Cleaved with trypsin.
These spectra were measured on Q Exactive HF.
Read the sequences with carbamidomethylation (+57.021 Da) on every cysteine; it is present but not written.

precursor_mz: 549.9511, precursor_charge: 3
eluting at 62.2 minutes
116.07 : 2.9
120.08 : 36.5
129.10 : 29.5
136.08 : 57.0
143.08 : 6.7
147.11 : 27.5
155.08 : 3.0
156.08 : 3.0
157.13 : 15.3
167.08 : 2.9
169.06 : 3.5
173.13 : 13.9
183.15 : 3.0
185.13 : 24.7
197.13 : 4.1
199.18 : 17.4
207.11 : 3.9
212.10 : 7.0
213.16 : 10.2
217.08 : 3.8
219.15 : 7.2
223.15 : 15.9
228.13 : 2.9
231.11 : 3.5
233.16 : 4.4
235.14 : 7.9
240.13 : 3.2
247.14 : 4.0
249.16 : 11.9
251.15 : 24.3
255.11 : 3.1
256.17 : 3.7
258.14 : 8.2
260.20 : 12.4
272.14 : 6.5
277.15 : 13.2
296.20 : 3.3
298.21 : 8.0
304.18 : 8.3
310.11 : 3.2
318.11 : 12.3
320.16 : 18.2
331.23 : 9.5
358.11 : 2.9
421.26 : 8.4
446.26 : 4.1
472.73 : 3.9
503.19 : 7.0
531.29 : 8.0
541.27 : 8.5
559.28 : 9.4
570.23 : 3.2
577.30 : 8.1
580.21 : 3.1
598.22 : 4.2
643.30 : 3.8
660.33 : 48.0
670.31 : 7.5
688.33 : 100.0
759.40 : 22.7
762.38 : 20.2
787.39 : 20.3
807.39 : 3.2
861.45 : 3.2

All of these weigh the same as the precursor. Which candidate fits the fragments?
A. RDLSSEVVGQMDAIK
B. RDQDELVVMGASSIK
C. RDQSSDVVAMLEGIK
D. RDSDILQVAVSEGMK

A; RDLSSEVVGQMDAIK. How many b and y ions does each candidate match? 11 for A, 4 for B, 4 for C and 3 for D.

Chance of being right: 99%
Marked peaks: 147.11 is y1 +K, 260.20 is y2 +I, 331.23 is y3 +A, 446.26 is y4 +D, 577.30 is y5 +M, 762.38 is y7 +GQ, 861.45 is y8 +V, 272.14 is b2 +RD, 559.28 is b5 +LSS, 688.33 is b6 +E, 787.39 is b7 +V, 129.10 is y1-18, 255.11 is b2-17, 541.27 is b5-18, 670.31 is b6-18, 531.29 is a5, 660.33 is a6, 759.40 is a7, 256.17 is VVG internal, 318.11 is MDA internal